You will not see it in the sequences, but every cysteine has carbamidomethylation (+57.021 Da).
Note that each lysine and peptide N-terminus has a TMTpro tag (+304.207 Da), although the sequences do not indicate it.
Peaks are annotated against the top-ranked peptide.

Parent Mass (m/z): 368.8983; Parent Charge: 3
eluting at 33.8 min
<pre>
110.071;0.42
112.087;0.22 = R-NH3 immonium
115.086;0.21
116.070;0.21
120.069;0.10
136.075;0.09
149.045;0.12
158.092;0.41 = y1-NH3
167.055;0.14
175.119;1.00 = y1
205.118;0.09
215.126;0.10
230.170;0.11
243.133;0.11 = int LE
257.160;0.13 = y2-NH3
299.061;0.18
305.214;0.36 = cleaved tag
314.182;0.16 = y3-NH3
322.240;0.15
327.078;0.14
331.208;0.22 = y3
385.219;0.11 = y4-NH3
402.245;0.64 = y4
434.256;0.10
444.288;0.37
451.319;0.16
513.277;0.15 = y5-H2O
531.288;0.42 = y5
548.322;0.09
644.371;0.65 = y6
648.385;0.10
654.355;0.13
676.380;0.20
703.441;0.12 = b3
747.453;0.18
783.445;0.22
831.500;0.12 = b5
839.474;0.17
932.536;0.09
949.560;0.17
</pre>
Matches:
1. RLEAGVR	almost certain, 99%
Modified residues: only the fixed ones; Formula: C41[13C]7H86N14[15N]2O13; Monoisotopic mass: 1103.6736 Da; Matched intensity: 54%; Order not shown by the fragments: none

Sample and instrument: The sample analysed here came from Mus musculus. Proteolysis: trypsin. MS used: Orbitrap Fusion Lumos.